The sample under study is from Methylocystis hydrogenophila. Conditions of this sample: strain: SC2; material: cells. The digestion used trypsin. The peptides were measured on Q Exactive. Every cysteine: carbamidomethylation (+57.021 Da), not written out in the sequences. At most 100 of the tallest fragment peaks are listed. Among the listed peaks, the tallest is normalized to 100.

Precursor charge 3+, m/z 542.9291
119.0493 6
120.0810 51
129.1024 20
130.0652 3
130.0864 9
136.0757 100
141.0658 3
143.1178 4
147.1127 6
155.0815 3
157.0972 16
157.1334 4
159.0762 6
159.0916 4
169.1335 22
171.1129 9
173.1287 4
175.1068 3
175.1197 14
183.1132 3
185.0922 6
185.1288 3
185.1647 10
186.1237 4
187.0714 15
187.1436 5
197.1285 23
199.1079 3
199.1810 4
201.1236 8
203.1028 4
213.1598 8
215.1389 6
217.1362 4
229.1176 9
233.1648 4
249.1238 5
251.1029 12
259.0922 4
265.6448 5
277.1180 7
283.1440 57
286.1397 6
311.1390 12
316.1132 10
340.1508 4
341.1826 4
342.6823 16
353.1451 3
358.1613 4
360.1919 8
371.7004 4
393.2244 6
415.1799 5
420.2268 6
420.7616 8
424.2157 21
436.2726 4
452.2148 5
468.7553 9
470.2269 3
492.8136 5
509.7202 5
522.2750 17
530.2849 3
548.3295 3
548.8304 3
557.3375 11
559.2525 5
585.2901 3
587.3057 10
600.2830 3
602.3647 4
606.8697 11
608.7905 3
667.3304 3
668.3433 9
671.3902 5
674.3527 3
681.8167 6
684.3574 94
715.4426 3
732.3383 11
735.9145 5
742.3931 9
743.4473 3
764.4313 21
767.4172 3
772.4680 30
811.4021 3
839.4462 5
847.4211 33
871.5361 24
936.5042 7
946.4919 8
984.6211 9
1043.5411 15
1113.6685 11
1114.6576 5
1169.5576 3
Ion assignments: 175.1197 -> y_1, 393.2244 -> y_3, 530.2849 -> y_4, 265.6448 -> y_4²⁺, 587.3057 -> y_5, 684.3574 -> y_6, 342.6823 -> y_6²⁺, 847.4211 -> y_7, 424.2157 -> y_7²⁺, 946.4919 -> y_8, 1043.5411 -> y_9, 522.2750 -> y_9²⁺, 311.1390 -> b_2, 667.3304 -> y_6-NH3, 283.1440 -> a_2, 155.0815 -> internal PG, 159.0762 -> internal EG-CO, 169.1335 -> internal PV-CO, 185.0922 -> internal SP, 187.0714 -> internal EG, 197.1285 -> internal PV, 249.1238 -> internal FE-CO, 277.1180 -> internal FE, 341.1826 -> internal GSPV, 360.1919 -> internal PVY, 120.0810 -> imm F, 136.0757 -> imm Y
Top hit: YFEGSPVYPGHFAR [0.99]
Mods: none
Chemical formula: C78H103N19O20
Share of listed intensity explained: 54%
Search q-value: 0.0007
Measured neutral mass: 1625.765 Da
Likely also present: VGEEVEIVGIRPTTK (3+, m/z 542.97): 147.1127 -> y_1, 157.0972 -> b_2, 286.1397 -> b_3, 415.1799 -> b_4, 602.3647 -> y_5, 715.4426 -> y_6, 772.4680 -> y_7, 871.5361 -> y_8, 984.6211 -> y_9, 1113.6685 -> y_10